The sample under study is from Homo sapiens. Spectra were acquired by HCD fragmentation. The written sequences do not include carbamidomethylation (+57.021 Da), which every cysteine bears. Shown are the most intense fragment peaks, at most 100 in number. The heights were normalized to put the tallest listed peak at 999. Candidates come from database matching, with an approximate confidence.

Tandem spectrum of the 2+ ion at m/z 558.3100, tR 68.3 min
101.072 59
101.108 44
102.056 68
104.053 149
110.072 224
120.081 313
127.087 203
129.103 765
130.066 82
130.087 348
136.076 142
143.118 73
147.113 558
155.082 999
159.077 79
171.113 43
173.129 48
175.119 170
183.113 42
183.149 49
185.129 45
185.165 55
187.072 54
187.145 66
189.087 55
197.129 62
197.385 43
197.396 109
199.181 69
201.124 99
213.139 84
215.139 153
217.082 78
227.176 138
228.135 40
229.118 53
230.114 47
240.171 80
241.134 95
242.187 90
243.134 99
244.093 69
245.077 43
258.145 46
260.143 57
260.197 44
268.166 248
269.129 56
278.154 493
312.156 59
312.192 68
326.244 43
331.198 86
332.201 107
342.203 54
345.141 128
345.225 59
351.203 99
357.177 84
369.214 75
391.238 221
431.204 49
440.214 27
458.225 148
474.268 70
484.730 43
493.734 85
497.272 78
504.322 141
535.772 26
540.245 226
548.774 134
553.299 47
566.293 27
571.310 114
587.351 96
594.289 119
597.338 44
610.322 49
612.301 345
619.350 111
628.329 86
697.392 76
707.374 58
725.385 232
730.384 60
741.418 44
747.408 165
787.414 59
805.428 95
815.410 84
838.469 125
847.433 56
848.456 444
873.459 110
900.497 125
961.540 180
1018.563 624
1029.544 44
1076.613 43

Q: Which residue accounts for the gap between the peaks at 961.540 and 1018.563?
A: Peak-to-peak difference 57.023; matches glycine (G), residue mass 57.021.

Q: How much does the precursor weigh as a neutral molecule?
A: 1114.605 Da, where the mass equals 2 times (m/z − 1.00728).

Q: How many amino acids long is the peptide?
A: Residue count: 10.

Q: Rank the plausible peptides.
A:
1. PGLTQDIIMK, 99%

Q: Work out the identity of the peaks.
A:
ion	m/z
imm Q	101.072
imm K	101.108
imm M	104.053
a(2)	127.087
y(1)-H2O	129.103
y(1)-NH3	130.087
int GL-CO	143.118
y(1)	147.113
b(2)	155.082
int GL	171.113
int LT-CO	187.145
int LT-H2O	197.129
int II-CO	199.181
int DI-CO	201.124
int LT	215.139
int II	227.176
int DI	229.118
int TQ	230.114
a(3)	240.171
int QD	244.093
y(2)-H2O	260.143
b(3)	268.166
y(2)	278.154
int DII	342.203
int TQD	345.141
b(4)-H2O	351.203
int QDI	357.177
b(4)	369.214
y(3)	391.238
int LTQD	458.225
b(5)	497.272
y(4)	504.322
b(6)-H2O	594.289
b(6)	612.301
y(5)	619.350
a(7)	697.392
b(7)-H2O	707.374
b(7)	725.385
y(6)-NH3	730.384
y(6)	747.408
b(8)	838.469
y(7)	848.456
y(8)	961.540
y(9)	1018.563

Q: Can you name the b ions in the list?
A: b2, b3, b4, b5, b6, b7 and b8.